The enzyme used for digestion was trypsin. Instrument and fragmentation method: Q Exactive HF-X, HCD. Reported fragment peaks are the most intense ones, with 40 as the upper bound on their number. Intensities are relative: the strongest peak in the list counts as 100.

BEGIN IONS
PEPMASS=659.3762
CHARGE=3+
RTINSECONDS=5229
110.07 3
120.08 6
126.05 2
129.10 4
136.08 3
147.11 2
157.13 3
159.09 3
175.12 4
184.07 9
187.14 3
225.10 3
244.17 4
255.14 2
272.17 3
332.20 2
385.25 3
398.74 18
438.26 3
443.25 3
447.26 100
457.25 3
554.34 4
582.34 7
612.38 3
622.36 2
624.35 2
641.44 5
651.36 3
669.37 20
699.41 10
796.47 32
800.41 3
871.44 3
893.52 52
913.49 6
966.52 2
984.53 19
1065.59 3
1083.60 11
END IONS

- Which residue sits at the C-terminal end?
  Arginine (R)

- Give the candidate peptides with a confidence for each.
  * ALFLHSPFAVPPSNLLPR (very high, 99%)

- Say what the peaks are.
  imm H at 110.07, imm F at 120.08, a2+ at 157.13, y1+ at 175.12, internal HS at 225.10, y2-NH3+ at 255.14, y2+ at 272.17, b3+ at 332.20, y3+ at 385.25, y7++ at 398.74, y8-H2O++ at 438.26, y8++ at 447.26, b8++ at 457.25, a5+ at 554.34, b5+ at 582.34, y5+ at 612.38, internal PPSNLL at 622.36, b6-H2O+ at 651.36, b6+ at 669.37, y6+ at 699.41, y7+ at 796.47, y8+ at 893.52, b8+ at 913.49, b9-H2O+ at 966.52, b9+ at 984.53, b10-H2O+ at 1065.59, b10+ at 1083.60

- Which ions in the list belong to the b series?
  b3, b5, b6, b8, b9 and b10.

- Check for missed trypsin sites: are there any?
  Missed cleavages: none.